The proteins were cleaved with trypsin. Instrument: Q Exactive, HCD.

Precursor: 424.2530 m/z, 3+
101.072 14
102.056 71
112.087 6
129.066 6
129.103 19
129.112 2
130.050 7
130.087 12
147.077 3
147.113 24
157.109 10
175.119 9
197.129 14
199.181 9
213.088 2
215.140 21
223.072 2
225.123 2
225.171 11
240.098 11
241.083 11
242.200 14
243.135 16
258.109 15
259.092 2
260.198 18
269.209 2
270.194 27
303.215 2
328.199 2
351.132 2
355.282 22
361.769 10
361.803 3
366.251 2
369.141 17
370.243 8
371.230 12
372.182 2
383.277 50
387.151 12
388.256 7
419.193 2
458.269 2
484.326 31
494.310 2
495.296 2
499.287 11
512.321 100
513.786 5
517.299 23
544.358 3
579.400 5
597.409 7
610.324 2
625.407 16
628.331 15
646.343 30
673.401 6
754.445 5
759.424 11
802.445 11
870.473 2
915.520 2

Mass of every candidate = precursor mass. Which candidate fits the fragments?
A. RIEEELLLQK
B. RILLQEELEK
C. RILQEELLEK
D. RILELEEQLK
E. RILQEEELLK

Final answer: D, RILELEEQLK.

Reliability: 0.99
Fragment assignments: 101.07 immonium Q, 102.06 immonium E, 112.09 immonium R-NH3, 129.10 y1-H2O, 129.11 a1, 130.09 y1-NH3, 147.11 y1, 215.14 int LE-CO, 225.12 int LE-H2O, 240.10 int EQ-H2O, 241.08 int EE-H2O, 242.20 a2, 243.14 int LE, 258.11 int EQ, 259.09 int EE, 260.20 y2, 270.19 b2, 355.28 a3, 366.25 b3-NH3, 369.14 int EEQ-H2O, 370.24 y3-H2O, 371.23 y3-NH3, 383.28 b3, 387.15 int EEQ, 388.26 y3, 484.33 a4, 494.31 b4-H2O, 495.30 b4-NH3, 499.29 y4-H2O, 512.32 b4, 517.30 y4, 597.41 a5, 625.41 b5, 628.33 y5-H2O, 646.34 y5, 754.45 b6, 759.42 y6